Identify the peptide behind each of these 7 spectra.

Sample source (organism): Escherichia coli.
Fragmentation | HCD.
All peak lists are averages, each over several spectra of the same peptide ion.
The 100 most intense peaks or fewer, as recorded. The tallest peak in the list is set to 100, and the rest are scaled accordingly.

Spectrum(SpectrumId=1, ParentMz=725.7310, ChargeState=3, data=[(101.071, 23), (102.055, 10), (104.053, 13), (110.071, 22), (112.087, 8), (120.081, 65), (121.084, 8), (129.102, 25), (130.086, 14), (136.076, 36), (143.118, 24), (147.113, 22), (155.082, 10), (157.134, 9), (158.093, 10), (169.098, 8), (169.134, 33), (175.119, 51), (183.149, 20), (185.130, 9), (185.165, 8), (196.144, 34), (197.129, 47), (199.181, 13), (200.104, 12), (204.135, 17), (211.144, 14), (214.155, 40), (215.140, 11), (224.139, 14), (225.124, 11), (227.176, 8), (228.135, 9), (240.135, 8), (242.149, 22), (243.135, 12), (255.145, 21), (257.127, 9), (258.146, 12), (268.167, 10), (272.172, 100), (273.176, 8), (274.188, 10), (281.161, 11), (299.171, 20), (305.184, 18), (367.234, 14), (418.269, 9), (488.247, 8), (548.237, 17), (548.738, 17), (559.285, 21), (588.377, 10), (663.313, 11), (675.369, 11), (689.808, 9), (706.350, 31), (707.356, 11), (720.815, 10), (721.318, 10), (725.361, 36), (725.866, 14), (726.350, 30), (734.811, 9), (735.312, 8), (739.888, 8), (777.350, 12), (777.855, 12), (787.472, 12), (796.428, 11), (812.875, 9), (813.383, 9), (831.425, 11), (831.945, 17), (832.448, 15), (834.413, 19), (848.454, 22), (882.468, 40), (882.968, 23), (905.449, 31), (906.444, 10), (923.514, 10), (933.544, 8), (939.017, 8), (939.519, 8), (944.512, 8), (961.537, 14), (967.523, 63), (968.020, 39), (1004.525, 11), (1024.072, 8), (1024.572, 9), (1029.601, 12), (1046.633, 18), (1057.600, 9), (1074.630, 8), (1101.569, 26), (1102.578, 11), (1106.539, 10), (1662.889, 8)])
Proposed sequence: QLGITALELLPVAQFASEPR with a sodium ion in place of a proton (+21.982 Da) (unlocalised)
Confidence: very strong
Lower-ranked matches: none in contention
Fragment annotation:
175.119	y1
272.172	y2
488.247	y4
559.285	y5
706.350	y6
834.413	y7
905.449	y8
1004.525	y9
1101.569	y10
739.888	y13++
796.428	y14++
1662.889	y15
831.945	y15++
882.468	y16++
939.017	y17++
967.523	y18++
1024.072	y19++
242.149	b2
299.171	b3
848.454	b8
961.537	b9
1074.630	b10
158.093	y1-NH3
255.145	y2-NH3
224.139	b2-H2O
225.124	b2-NH3
281.161	b3-H2O
831.425	b8-NH3
944.512	b9-NH3
1057.600	b10-NH3
101.071	a1
214.155	a2
933.544	a9
1046.633	a10
157.134	int. AL-CO
169.134	int. PV-CO
183.149	int. LP-CO
185.130	int. AL
197.129	int. PV
199.181	int. LL-CO
200.104	int. AQ
211.144	int. LP
215.140	int. IT
227.176	int. LL
268.167	int. PVA
102.055	imm(E)
112.087	imm(R-NH3)
120.081	imm(F)
121.084	imm(F) M+1
273.176	y2 M+1
707.356	y6 M+1
832.448	y15++ M+1
882.968	y16++ M+1
906.444	y8 M+1
939.519	y17++ M+1
968.020	y18++ M+1
1024.572	y19++ M+1
1102.578	y10 M+1

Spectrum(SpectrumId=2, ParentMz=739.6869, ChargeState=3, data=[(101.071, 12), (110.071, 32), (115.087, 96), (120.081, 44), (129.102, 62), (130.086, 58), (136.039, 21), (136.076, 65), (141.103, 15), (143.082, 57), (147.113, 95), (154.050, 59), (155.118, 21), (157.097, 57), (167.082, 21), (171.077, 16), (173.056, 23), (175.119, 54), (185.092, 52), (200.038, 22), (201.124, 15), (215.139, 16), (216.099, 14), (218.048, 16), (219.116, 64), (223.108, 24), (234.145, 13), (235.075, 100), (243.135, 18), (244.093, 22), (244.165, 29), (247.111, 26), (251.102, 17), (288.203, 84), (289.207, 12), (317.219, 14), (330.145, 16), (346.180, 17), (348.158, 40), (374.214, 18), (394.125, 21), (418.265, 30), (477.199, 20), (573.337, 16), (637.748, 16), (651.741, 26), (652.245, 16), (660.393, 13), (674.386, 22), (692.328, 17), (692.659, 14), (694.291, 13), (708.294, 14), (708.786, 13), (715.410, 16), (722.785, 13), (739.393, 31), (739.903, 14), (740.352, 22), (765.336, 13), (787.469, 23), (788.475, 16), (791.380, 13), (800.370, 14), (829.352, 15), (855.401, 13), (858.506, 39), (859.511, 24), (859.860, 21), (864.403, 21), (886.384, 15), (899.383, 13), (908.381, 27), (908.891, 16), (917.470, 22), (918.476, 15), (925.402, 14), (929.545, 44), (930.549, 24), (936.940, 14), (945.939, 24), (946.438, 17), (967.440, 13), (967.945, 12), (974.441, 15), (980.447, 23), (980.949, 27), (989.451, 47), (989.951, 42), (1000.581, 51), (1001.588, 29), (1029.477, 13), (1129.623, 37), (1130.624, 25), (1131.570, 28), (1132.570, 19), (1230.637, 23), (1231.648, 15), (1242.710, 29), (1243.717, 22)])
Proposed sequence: [+226.0776]-NNMGNSMLEAAALTGLDLR
Confidence: very strong
Lower-ranked matches: none in contention
Modified residues: biotinylation on the N-terminus
Residues the ladder does not order: N1-M7, G15-D17
Fragment annotation:
175.119	y1
288.203	y2
573.337	y5
674.386	y6
787.469	y7
858.506	y8
929.545	y9
1000.581	y10
1129.623	y11
1242.710	y12
289.207	y2 M+1
788.475	y7 M+1
859.511	y8 M+1
930.549	y9 M+1
1001.588	y10 M+1
1130.624	y11 M+1
1243.717	y12 M+1

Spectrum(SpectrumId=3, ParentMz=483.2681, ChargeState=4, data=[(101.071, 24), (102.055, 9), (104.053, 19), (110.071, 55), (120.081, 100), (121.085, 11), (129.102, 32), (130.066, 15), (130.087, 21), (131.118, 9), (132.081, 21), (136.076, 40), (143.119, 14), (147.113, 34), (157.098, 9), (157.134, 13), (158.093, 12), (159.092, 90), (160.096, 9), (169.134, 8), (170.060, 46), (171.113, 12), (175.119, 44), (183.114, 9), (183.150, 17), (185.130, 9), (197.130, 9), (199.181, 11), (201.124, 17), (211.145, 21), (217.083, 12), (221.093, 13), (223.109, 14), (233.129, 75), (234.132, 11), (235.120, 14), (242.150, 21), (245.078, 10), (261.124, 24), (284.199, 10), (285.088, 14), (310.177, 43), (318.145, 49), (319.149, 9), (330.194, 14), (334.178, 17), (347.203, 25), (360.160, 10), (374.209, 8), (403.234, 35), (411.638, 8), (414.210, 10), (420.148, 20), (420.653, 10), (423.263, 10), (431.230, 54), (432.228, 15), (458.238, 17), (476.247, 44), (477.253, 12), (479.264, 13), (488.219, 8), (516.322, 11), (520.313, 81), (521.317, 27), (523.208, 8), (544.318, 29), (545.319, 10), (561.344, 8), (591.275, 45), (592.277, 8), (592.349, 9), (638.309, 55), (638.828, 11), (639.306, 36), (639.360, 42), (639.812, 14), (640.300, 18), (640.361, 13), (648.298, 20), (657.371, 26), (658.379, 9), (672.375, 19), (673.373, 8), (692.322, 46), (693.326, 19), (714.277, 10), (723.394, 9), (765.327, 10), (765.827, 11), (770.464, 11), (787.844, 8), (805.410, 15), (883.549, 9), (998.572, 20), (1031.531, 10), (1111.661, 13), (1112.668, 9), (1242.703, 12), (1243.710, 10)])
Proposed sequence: PYGLIQM[+15.9949]LDLLHPIYK
Confidence: very strong
Lower-ranked matches: none in contention
Modified residues: oxidation on M7
Residues the ladder does not order: P1-Y2
Fragment annotation:
147.113	y1
310.177	y2
423.263	y3
520.313	y4
657.371	y5
770.464	y6
883.549	y7
998.572	y8
1111.661	y9
261.124	b2
318.145	b3
431.230	b4
544.318	b5
672.375	b6
129.102	y1-H2O
130.087	y1-NH3
233.129	a2
403.234	a4
516.322	a5
284.199	int. GLI
334.178	int. YGL
374.209	int. PIY
479.264	int. DLLH
101.071	imm(Q)
104.053	imm(M)
110.071	imm(H)
136.076	imm(Y)
234.132	a2 M+1
319.149	b3 M+1
432.228	b4 M+1
521.317	y4 M+1
545.319	b5 M+1
658.379	y5 M+1
673.373	b6 M+1
1112.668	y9 M+1

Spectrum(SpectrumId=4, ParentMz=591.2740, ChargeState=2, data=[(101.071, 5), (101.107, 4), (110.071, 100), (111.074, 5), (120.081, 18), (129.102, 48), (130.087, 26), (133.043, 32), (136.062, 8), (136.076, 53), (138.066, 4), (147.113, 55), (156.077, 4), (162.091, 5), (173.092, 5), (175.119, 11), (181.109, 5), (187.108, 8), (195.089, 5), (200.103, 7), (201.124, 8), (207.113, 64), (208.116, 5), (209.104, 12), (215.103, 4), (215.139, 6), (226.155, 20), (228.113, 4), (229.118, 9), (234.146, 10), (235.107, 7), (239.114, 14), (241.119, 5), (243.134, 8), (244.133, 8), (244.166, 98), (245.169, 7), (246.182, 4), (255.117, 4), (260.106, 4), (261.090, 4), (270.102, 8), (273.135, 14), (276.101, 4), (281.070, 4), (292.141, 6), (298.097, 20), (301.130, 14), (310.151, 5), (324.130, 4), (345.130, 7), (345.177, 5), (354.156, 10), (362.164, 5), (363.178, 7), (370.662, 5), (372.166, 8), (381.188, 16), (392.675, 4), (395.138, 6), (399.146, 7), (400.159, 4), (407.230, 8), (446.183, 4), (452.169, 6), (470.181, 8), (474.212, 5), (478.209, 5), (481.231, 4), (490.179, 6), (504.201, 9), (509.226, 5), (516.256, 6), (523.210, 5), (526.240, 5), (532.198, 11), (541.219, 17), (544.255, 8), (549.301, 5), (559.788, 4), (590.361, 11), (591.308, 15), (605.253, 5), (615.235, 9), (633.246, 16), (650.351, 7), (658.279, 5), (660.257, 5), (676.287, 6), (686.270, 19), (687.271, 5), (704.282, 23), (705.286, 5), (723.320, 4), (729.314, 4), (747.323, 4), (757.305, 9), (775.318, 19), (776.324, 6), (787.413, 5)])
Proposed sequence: SFC[+57.0215]HTAAYPK
Confidence: very strong
Lower-ranked matches: none in contention
Modified residues: carbamidomethylation on C3
Residues the ladder does not order: S1-F2
Fragment annotation:
147.113	y1
244.166	y2
407.230	y3
549.301	y5
650.351	y6
787.413	y7
235.107	b2
395.138	b3
532.198	b4
633.246	b5
704.282	b6
775.318	b7
129.102	y1-H2O
130.087	y1-NH3
226.155	y2-H2O
615.235	b5-H2O
686.270	b6-H2O
757.305	b7-H2O
207.113	a2
504.201	a4
605.253	a5
676.287	a6
747.323	a7
173.092	int. TA
239.114	int. HT
244.133	int. TAA
270.102	int. C[+57.0215]H-CO
292.141	int. HTA-H2O
298.097	int. C[+57.0215]H
310.151	int. HTA
381.188	int. HTAA
399.146	int. C[+57.0215]HT
470.181	int. C[+57.0215]HTA
101.107	imm(K)
110.071	imm(H)
120.081	imm(F)
133.043	imm(C(cam))
136.076	imm(Y)
111.074	imm(H) M+1
208.116	a2 M+1
245.169	y2 M+1
687.271	b6-H2O M+1
705.286	b6 M+1
776.324	b7 M+1

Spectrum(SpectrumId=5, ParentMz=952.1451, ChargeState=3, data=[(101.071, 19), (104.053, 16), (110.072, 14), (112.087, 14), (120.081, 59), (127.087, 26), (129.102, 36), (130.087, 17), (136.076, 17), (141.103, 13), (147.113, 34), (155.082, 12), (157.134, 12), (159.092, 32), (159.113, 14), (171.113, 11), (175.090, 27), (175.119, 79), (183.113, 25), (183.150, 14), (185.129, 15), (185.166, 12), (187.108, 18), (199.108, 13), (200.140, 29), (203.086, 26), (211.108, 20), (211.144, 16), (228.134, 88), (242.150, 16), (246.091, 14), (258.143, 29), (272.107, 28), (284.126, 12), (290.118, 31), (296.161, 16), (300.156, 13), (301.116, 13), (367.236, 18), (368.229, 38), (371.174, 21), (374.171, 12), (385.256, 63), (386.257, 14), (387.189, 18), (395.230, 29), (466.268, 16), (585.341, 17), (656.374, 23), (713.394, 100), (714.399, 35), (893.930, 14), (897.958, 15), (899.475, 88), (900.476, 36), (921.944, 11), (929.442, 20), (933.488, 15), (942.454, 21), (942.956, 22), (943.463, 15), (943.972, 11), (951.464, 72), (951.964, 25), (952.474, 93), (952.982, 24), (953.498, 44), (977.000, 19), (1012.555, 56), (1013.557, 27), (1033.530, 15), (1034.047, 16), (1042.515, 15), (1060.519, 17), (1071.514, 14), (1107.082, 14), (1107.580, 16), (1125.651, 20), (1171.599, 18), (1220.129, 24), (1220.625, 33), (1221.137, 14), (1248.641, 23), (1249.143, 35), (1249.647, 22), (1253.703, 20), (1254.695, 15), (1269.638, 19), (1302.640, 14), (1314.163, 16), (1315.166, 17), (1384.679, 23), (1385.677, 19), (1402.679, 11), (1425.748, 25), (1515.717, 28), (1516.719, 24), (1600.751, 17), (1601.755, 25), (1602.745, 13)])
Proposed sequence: LNMGPEFLSAFTVGDQLLWGAAEPLR and a sodium ion in place of a proton (+21.982 Da), position not fixed by the fragments
Confidence: very strong
Lower-ranked matches: none in contention
Fragment annotation:
175.119	y1
385.256	y3
585.341	y5
656.374	y6
713.394	y7
899.475	y8
1012.555	y9
1125.651	y10
1253.703	y11
897.958	y16++
933.488	y17++
977.000	y18++
1033.530	y19++
1107.082	y20++
1171.599	y21++
1220.129	y22++
1248.641	y23++
1314.163	y24++
228.134	b2
1060.519	b10
1601.755	b15
368.229	y3-NH3
211.108	b2-NH3
1042.515	b10-H2O
200.140	a2
127.087	int. GP-CO
155.082	int. GP
183.150	int. PL-CO
211.144	int. PL
242.150	int. QL
246.091	int. NM
258.143	int. TVG
284.126	int. GPE
374.171	int. PEF
101.071	imm(Q)
104.053	imm(M)
112.087	imm(R-NH3)
120.081	imm(F)
159.092	imm(W)
386.257	y3 M+1
714.399	y7 M+1
900.476	y8 M+1
1013.557	y9 M+1
1034.047	y19++ M+1
1107.580	y20++ M+1
1220.625	y22++ M+1
1221.137	y22++ M+2
1249.143	y23++ M+1
1249.647	y23++ M+2
1254.695	y11 M+1
1602.745	b15 M+1

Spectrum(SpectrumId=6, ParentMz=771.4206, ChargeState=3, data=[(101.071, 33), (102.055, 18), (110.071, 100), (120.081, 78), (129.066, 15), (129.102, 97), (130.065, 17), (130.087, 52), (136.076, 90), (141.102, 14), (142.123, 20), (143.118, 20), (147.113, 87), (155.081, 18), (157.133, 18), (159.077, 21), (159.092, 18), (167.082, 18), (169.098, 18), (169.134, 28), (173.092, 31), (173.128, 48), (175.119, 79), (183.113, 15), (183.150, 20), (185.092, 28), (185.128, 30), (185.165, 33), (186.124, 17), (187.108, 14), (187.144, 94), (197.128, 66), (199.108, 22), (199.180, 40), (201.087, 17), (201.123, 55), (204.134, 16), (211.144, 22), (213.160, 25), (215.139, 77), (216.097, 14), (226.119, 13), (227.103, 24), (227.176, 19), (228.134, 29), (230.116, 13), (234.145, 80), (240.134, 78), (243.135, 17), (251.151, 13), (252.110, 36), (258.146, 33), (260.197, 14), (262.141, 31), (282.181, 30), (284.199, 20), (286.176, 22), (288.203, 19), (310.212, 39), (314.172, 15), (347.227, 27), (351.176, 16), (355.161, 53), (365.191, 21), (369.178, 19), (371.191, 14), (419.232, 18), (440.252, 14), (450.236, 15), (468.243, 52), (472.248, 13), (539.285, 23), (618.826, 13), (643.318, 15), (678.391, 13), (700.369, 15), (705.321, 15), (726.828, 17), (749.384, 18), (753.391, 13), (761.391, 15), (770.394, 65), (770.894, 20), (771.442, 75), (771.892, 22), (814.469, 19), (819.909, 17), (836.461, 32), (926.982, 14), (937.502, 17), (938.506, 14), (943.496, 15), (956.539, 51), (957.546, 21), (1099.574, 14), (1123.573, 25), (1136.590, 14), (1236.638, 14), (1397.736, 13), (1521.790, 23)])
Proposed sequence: LTLVNHLGIDLGETPEQILSK with a sodium ion in place of a proton (+21.982 Da); the site is not settled
Confidence: very strong
Lower-ranked matches: none in contention
Fragment annotation:
147.113	y1
234.145	y2
347.227	y3
814.469	y7
1123.573	y10
1236.638	y11
618.826	y11++
1521.790	y14
761.391	y14++
943.496	y17++
215.139	b2
678.391	b6
1397.736	b13
926.982	b17++
129.102	y1-H2O
130.087	y1-NH3
286.176	y5-NH3++
197.128	b2-H2O
310.212	b3-H2O
187.144	a2
284.199	int. LGI
351.176	int. VNH
355.161	int. PEQ
365.191	int. NHL
371.191	int. EQI
468.243	int. PEQI
101.071	imm(Q)
102.055	imm(E)
110.071	imm(H)

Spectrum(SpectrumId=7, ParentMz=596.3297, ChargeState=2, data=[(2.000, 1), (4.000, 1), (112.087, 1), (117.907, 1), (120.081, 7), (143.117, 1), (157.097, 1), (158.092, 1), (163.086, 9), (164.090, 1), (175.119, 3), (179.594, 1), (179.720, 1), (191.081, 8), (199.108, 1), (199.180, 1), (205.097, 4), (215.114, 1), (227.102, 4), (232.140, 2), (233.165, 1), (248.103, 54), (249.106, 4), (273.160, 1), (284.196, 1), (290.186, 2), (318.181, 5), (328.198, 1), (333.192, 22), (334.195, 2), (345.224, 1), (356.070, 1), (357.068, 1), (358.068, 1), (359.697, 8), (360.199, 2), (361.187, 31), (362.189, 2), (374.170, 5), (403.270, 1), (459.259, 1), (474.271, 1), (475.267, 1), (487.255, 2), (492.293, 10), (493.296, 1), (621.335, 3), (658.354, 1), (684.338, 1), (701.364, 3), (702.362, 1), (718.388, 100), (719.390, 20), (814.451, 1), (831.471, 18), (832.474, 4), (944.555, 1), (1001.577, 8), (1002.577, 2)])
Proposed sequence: [+43.0058]-FGLIPEFIGR
Confidence: very strong
Lower-ranked matches: none in contention
Modified residues: carbamylation on the N-terminus
Residues the ladder does not order: none
Fragment annotation:
175.119	y1
232.140	y2
345.224	y3
492.293	y4
621.335	y5
718.388	y6
359.697	y6++
831.471	y7
944.555	y8
1001.577	y9
191.081	b1
248.103	b2
361.187	b3
474.271	b4
158.092	y1-NH3
215.114	y2-NH3
328.198	y3-NH3
475.267	y4-NH3
701.364	y6-NH3
814.451	y7-NH3
163.086	a1
333.192	a3
199.108	int. PE-CO
227.102	int. PE
284.196	int. GLI
318.181	int. FIG
374.170	int. PEF
487.255	int. IPEF
112.087	imm(R-NH3)
120.081	imm(F)
164.090	a1 M+1
249.106	b2 M+1
334.195	a3 M+1
360.199	y6++ M+1
362.189	b3 M+1
493.296	y4 M+1
702.362	y6-NH3 M+1
719.390	y6 M+1
832.474	y7 M+1
1002.577	y9 M+1